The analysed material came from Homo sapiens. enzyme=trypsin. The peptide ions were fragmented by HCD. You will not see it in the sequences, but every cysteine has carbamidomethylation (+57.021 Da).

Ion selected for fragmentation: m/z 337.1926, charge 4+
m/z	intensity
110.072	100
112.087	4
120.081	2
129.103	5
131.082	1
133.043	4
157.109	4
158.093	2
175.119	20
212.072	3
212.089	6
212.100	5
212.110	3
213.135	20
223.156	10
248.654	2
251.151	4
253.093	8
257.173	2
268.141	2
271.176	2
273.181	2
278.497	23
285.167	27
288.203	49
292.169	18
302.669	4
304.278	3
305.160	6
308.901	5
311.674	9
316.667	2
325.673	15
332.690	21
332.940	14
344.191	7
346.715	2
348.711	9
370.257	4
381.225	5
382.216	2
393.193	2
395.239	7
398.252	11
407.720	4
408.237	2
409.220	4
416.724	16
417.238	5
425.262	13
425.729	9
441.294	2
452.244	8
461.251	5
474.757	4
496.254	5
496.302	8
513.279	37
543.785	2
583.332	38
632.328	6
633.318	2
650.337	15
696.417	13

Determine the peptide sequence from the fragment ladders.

Precursor m/z = 337.1926, charge = 4+, neutral mass = 1344.741 Da.

The y series goes from the C-terminus, and its starting value is water plus a proton (19.018):
y1 175.119: +156.101 = R
y2 288.203: +113.084 = L/I
y3 425.262: +137.059 = H
y4 496.302: +71.040 = A
y5 583.332: +87.030 = S
y6 696.417: +113.085 = L/I
The last y ion falls 649.33 short of MH+, which corresponds to a gap of unknown composition

The b ions, taken from the N-terminus, build up from a proton (1.007):
b2 285.167: +284.160 = a gap that fits Q + R (order open)
b3 398.252: +113.085 = L/I
b4 513.279: +115.027 = D
b5 650.337: +137.058 = H

From these steps alone: (284.160 Da)LDHLSAHLR. Mass does not tell L from I, so L stands for either.

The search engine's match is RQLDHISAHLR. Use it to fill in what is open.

The gap of 284.160 is RQ, calculated 284.160.
Whole peptide: calculated 1344.737 Da, measured 1344.741.

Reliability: very high, 99%
Peak identities:
mz,ion
110.072,H immonium
288.203,y2
583.332,y5
513.279,b4
285.167,b2
278.497,y7³⁺
332.690,prec-H2O⁴⁺
213.135,y3²⁺
175.119,y1
292.169,y5²⁺
416.724,b7-H2O²⁺
325.673,b5²⁺
650.337,b5
332.940,prec-H2O⁴⁺ M+1
696.417,y6
425.262,y3
398.252,b3
223.156,internal HI-CO
425.729,b7²⁺
348.711,y6²⁺
452.244,b8-H2O²⁺
253.093,internal DH
496.302,y4
632.328,b5-H2O
461.251,b8²⁺
381.225,b3-NH3
417.238,y7²⁺
496.254,b4-NH3
370.257,a3
409.220,internal HISA
251.151,internal HI
112.087,R-NH3 immonium
474.757,y8²⁺
157.109,y1-H2O
248.654,y4²⁺
158.093,y1-NH3
268.141,b2-NH3
316.667,b5-H2O²⁺
271.176,y2-NH3
382.216,b6²⁺
408.237,y3-NH3
257.173,a2